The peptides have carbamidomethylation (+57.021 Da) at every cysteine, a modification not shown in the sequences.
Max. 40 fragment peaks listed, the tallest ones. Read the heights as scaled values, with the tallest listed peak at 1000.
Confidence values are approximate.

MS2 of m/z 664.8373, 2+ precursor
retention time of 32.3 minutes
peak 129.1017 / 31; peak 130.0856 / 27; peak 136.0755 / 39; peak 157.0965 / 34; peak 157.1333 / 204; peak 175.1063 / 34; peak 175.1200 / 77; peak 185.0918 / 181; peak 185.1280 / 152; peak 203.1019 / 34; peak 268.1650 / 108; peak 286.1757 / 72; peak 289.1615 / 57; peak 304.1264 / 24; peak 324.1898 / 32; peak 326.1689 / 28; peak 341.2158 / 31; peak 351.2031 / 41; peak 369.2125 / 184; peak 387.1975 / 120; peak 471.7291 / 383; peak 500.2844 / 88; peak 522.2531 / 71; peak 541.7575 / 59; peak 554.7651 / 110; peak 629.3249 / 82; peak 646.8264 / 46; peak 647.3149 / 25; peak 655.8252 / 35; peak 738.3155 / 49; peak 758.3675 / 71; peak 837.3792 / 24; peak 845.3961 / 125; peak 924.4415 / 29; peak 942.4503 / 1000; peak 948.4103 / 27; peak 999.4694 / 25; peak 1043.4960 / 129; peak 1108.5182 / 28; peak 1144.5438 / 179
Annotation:
157.0965: internal-PS-CO
157.1333: a2
175.1063: internal-TT-CO
175.1200: y1
185.0918: internal-PS
185.1280: b2
203.1019: internal-TT
268.1650: b3-H2O
286.1757: b3
326.1689: internal-LPD
369.2125: b4-H2O
387.1975: y3
471.7291: y8^2
500.2844: y4
522.2531: y9^2
629.3249: y5
655.8252: precursor-H2O^2
758.3675: y6
845.3961: y7
924.4415: y8-H2O
942.4503: y8
1043.4960: y9
1144.5438: y10
Interpretation: ALTTPSEELPDR (prob. 99%)
PTMs: none | Share of listed intensity explained: 84% | Bond coverage: 9 of 11 | Organism: Homo sapiens | Precursor neutral mass: 1327.660 Da | Residues the ladder does not order: A1-L2, P10-D11

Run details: This sample is of Homo sapiens origin. Fragmentation used: HCD.